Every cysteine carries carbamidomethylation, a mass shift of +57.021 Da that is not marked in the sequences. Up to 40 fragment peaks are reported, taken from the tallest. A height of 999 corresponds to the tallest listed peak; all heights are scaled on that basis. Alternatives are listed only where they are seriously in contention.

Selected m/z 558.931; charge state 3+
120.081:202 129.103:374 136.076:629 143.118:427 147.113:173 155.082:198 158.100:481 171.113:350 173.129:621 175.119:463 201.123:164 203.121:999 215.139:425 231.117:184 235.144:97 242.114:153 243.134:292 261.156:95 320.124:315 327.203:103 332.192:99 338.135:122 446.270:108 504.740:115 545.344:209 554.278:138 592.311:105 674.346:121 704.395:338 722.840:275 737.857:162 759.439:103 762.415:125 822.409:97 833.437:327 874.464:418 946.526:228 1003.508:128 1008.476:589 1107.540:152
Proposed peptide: MVSSYVGENKEFER (confidence 90%)
Mods: none
Chemical formula: C72H111N19O25S
Monoisotopic mass: 1673.7719 Da
Intensity explained: 40%
Bond coverage: 5 of 13
Protein: 3-oxoacid CoA-transferase family, subunit A (MXAN_3790, Q1D5V1)
Measured neutral mass: 1673.771 Da
Explained peaks:
- 203.121: a(2)
- 136.076: Imm-Y
- 1008.476: y(8)
- 175.119: y(1)
- 320.124: SSY-H2O internal
- 722.840: y(12)++
- 120.081: Imm-F
- 231.117: b(2)
- 1107.540: y(9)
- 554.278: y(9)++
- 338.135: SSY internal
- 504.740: y(8)++
- 822.409: y(6)

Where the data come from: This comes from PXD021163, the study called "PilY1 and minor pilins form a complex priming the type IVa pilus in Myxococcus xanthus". Sample organism: Myxococcus xanthus DK 1622. Experimental condition: strain: DK1622 derivative. Cleavage enzyme: trypsin. Note that the instrument was Q Exactive.